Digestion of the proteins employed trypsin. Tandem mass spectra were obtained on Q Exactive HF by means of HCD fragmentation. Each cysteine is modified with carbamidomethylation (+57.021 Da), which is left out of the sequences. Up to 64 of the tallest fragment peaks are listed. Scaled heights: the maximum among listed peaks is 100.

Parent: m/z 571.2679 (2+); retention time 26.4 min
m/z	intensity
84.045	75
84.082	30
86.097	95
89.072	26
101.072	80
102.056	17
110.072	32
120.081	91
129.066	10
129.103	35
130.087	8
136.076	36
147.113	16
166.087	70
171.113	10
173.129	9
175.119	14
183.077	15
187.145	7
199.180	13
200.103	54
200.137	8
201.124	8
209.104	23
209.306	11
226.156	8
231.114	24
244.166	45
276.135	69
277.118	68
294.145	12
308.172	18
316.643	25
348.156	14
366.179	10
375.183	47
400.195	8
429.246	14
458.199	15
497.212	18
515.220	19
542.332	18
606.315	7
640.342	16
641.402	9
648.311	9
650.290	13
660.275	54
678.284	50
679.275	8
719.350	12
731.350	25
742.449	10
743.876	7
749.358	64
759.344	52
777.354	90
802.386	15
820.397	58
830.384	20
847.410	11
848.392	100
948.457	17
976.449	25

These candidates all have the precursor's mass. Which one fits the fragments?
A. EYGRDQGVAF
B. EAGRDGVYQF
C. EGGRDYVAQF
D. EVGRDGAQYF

(C)

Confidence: 0.99
Labelled peaks: 84.045 [Imm-E-H2O], 101.072 [Imm-Q], 102.056 [a1], 120.081 [Imm-F], 136.076 [Imm-Y], 166.087 [y1], 276.135 [y2-H2O], 277.118 [y2-NH3], 294.145 [y2], 348.156 [y3-NH3], 400.195 [b4], 497.212 [b5-H2O], 515.220 [b5], 650.290 [a6], 660.275 [b6-H2O], 678.284 [b6], 749.358 [a7], 759.344 [b7-H2O], 777.354 [b7], 820.397 [a8], 830.384 [b8-H2O], 848.392 [b8], 948.457 [a9], 976.449 [b9]